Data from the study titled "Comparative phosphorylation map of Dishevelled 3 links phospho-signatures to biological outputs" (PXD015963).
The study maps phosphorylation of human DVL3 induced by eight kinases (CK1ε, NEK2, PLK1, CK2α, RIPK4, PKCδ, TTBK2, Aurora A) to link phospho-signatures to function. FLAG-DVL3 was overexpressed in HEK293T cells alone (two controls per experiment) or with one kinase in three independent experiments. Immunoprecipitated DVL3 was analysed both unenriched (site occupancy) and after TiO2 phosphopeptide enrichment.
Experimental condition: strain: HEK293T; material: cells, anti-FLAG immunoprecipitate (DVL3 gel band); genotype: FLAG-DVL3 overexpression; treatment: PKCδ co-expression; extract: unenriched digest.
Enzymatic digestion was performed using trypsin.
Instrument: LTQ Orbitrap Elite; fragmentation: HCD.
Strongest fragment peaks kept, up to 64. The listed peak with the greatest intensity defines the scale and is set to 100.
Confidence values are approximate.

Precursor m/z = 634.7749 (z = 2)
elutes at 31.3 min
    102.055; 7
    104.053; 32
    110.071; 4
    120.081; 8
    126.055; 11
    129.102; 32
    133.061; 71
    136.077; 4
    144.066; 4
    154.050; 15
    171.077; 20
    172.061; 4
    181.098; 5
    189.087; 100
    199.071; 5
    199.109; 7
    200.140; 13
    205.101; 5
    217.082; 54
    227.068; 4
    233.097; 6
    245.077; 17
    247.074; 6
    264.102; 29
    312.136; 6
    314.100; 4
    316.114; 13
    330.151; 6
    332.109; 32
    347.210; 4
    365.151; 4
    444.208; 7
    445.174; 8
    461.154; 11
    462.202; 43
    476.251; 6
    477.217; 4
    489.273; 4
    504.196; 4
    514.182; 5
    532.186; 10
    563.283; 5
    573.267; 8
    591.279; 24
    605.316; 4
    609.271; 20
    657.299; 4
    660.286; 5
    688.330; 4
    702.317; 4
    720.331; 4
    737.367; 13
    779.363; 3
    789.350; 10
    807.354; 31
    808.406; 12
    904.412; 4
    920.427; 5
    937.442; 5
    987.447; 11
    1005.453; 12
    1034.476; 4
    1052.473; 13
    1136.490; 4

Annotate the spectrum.
133.061: y1 +N | 264.102: y2 +M | 365.151: y3 +T | 462.202: y4 +P | 609.271: y5 +F | 737.367: y6 +K | 808.406: y7 +A | 937.442: y8 +E | 1052.473: y9 +D | 217.082: b2 +SE | 332.109: b3 +D | 461.154: b4 +E | 532.186: b5 +A | 660.286: b6 +K | 807.354: b7 +F | 904.412: b8 +P | 1005.453: b9 +T | 1136.490: b10 +M | 247.074: y2-NH3 | 445.174: y4-NH3 | 920.427: y8-NH3 | 199.071: b2-H2O | 314.100: b3-H2O | 514.182: b5-H2O | 789.350: b7-H2O | 987.447: b9-H2O | 189.087: a2 | 504.196: a5 | 779.363: a7 | 181.098: int(PT-H2O) | 199.109: int(PT) | 200.140: int(AK) | 205.101: int(TM-CO) | 227.068: int(ED-H2O) | 233.097: int(TM) | 245.077: int(ED) | 312.136: int(PTM-H2O) | 316.114: int(DEA) | 330.151: int(PTM) | 347.210: int(AKF) | 444.208: int(DEAK) | 476.251: int(EAKF) | 477.217: int(FPTM) | 102.055: immonium E | 104.053: immonium M | 120.081: immonium F

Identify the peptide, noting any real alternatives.
SEDEAKFPTMN (very strong, 99%)

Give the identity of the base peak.
m/z 189.087 is assigned as a2, that is, the first 2 residues (SE), charge 1+, minus CO.